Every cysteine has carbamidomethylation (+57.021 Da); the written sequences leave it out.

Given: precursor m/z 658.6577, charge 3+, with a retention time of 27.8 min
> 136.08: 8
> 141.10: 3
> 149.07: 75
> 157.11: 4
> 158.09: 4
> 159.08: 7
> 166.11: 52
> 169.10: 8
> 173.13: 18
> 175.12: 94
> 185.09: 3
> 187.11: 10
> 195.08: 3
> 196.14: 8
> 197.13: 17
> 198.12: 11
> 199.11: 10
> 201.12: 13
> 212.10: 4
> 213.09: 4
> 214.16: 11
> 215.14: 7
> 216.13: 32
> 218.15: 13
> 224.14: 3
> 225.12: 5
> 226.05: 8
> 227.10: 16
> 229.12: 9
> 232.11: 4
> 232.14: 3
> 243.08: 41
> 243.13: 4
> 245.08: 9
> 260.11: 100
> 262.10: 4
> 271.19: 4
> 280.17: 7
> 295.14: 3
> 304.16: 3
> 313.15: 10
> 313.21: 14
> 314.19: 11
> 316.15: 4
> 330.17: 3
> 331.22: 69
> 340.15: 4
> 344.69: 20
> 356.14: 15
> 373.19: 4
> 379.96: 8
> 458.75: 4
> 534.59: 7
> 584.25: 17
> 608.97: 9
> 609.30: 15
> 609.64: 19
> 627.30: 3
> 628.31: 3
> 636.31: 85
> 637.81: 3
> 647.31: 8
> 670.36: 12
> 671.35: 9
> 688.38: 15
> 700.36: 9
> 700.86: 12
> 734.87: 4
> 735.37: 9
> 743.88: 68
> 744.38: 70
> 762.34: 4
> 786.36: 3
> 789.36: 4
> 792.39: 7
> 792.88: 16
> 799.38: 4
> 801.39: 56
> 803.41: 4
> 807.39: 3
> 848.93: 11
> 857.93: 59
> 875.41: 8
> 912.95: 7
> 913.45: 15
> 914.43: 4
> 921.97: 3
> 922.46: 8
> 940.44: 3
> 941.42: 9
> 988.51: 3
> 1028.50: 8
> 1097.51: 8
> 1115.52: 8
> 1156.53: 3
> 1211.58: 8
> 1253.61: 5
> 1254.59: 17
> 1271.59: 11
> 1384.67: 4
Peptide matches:
1. MQIDSKPEELDELDRR (confidence 0.99)
Modifications: none
Chemical formula: C81H136N24O31S
Calculated monoisotopic mass: 1972.9524 Da
Mass error: -0.6 ppm
Intensity explained: 72%
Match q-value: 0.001
Order not shown by the fragments: P7-E9, L10-D11, L13-D14
Marked peaks:
- y1-H2O, 157.11
- y1-NH3, 158.09
- y2(2+), 166.11
- y1, 175.12
- internal SK-H2O, 198.12
- internal PE-CO, 199.11
- internal ID-CO, 201.12
- internal EL-CO, 215.14
- internal SK, 216.13
- internal EL-H2O, 225.12
- internal PE, 227.10
- internal ID, 229.12
- a2, 232.11
- b2-NH3, 243.08
- internal EL, 243.13
- internal DE, 245.08
- b2, 260.11
- y4(2+), 280.17
- y2-H2O, 313.21
- y2-NH3, 314.19
- internal IDS, 316.15
- y2, 331.22
- y5(2+), 344.69
- internal PEE, 356.14
- b3, 373.19
- y7(2+), 458.75
- y13(3+), 534.59
- internal PEELD, 584.25
- y10-H2O(2+), 627.30
- y10(2+), 636.31
- y5-H2O, 670.36
- y5, 688.38
- y11(2+), 700.36
- y11(2+)+i, 700.86
- y12-H2O(2+), 734.87
- y12-NH3(2+), 735.37
- y12(2+), 743.88
- y12(2+)+i, 744.38
- y13-H2O(2+), 792.39
- y13-NH3(2+), 792.88
- y13(2+), 801.39
- y14-H2O(2+), 848.93
- y14(2+), 857.93
- y15-H2O(2+), 912.95
- y15-NH3(2+), 913.45
- y15(2+), 921.97
- y8-NH3, 1028.50
- y10-H2O, 1253.61
- y10-NH3, 1254.59

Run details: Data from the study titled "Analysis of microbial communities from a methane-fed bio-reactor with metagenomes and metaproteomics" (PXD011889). Experimental condition: organism: bioreactor microbial community (Methylocystis, Pseudoxanthomonas, Meiothermus); treatment: methane with selenate as electron acceptor. Peptides were generated by digestion with trypsin. The instrument was Q Exactive Plus, and the fragmentation method was HCD.